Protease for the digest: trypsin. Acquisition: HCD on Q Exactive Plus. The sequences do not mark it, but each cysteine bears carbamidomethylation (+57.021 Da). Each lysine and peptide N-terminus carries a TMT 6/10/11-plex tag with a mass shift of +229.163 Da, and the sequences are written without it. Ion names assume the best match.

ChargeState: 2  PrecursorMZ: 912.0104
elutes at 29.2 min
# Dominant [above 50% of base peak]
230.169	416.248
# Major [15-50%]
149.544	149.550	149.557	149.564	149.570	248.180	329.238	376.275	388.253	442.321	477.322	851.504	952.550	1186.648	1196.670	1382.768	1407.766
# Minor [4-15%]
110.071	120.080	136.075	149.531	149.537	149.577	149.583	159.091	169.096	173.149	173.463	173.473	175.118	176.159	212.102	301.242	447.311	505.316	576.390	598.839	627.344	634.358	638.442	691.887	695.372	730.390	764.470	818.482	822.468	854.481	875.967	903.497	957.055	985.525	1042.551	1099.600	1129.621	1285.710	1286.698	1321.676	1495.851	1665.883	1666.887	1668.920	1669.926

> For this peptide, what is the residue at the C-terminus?
The residue is lysine (K).

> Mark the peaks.
376.275 is y1 +K; 477.322 is y2 +T; 576.390 is y3 +V; 764.470 is y5 +ST; 851.504 is y6 +S; 952.550 is y7 +T; 1196.670 is y9 +PF; 598.839 is y9^2; 1407.766 is y11 +PN; 416.248 is b1 +W; 627.344 is b3 +PN; 388.253 is a1; 903.497 is precursor-NH3^2; 120.080 is imm. F; 159.091 is imm. W; 230.169 is intact tag

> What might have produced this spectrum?
WPNPFTSSTVTK 99%
Further peaks fit a co-eluting peptide: VLPVGPVDAIEEK, charge 2, m/z 912.55; its peaks: 442.321 is b2; 505.316 is y2; 634.358 is y3; 638.442 is b4; 818.482 is y5; 1129.621 is y8; 1186.648 is y9; 1285.710 is y10; 1382.768 is y11; 1495.851 is y12